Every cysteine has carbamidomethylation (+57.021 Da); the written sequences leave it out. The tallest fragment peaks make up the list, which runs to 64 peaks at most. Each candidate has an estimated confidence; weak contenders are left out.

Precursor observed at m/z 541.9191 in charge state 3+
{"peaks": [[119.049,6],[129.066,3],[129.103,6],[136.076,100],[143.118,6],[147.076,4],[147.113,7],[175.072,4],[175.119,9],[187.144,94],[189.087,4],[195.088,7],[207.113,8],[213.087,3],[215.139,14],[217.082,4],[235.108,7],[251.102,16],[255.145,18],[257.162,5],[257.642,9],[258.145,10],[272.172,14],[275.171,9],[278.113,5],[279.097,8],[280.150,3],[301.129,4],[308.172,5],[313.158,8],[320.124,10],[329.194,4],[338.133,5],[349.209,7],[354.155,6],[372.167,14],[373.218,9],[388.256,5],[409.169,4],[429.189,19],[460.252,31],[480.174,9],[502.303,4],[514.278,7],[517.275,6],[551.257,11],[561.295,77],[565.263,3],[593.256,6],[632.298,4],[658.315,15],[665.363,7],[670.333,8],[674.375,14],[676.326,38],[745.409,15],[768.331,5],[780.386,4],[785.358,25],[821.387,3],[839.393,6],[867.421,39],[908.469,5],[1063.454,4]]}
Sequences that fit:
* AYHGIQDYDTSTPR, probability 99%
Precursor mass error: +1.8 ppm
Explained intensity: 56%
Residues whose order the peaks leave open: A1-Y2, I5-Q6
Matched peaks: Imm-Y = 136.076 | y(1) = 175.119 | int TS = 189.087 | int HG = 195.088 | a(2) = 207.113 | int DT = 217.082 | b(2) = 235.108 | int DY-CO = 251.102 | y(2)-NH3 = 255.145 | y(2) = 272.172 | int DY = 279.097 | int YH = 301.129 | int HGI = 308.172 | b(3)-H2O = 354.155 | b(3) = 372.167 | y(3) = 373.218 | b(4) = 429.189 | y(4) = 460.252 | y(5) = 561.295 | y(6)-H2O = 658.315 | b(6) = 670.333 | y(6) = 676.326 | b(7)-NH3 = 768.331 | b(7) = 785.358 | y(7)-H2O = 821.387 | y(7) = 839.393 | b(9) = 1063.454

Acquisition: Protease used: trypsin. Fragment ions were generated by HCD.